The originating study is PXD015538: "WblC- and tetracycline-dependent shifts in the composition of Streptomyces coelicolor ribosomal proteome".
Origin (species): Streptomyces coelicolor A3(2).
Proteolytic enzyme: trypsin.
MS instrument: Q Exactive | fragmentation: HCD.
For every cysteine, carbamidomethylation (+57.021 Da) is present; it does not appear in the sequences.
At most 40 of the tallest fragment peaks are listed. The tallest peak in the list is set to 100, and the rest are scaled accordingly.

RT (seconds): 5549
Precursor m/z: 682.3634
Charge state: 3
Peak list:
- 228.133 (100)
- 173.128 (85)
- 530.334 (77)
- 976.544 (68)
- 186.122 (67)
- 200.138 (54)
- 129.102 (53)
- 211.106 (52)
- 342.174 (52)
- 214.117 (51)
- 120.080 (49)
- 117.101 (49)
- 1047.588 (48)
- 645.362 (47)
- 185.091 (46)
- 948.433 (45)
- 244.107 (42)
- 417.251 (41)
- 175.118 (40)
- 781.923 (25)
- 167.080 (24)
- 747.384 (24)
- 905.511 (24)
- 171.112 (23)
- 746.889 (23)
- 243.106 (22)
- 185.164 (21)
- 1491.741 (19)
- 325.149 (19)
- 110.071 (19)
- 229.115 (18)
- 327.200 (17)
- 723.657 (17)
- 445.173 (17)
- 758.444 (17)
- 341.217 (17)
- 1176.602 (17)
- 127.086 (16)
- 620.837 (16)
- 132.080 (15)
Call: VQNVLPSMEAAFIDIGKGR, very high
Share of listed intensity explained: 67%
Backbone bonds with an ion: 11 of 18
Order not shown by the fragments: V1-Q2, V4-L5, P6-E9, G16-G18
Fragment matches:
120.080,immonium F
167.080,int(PS-H2O)
171.112,int(IG)
175.118,y1
185.091,int(PS)
186.122,int(GK)
200.138,a2
211.106,b2-NH3
214.117,int(NV)
228.133,b2
229.115,int(ID)
243.106,int(QN)
325.149,b3-NH3
327.200,int(NVL)
342.174,b3
417.251,y4
445.173,int(PSME)
530.334,y5
645.362,y6
758.444,y7
905.511,y8
976.544,y9
1047.588,y10
1491.741,y14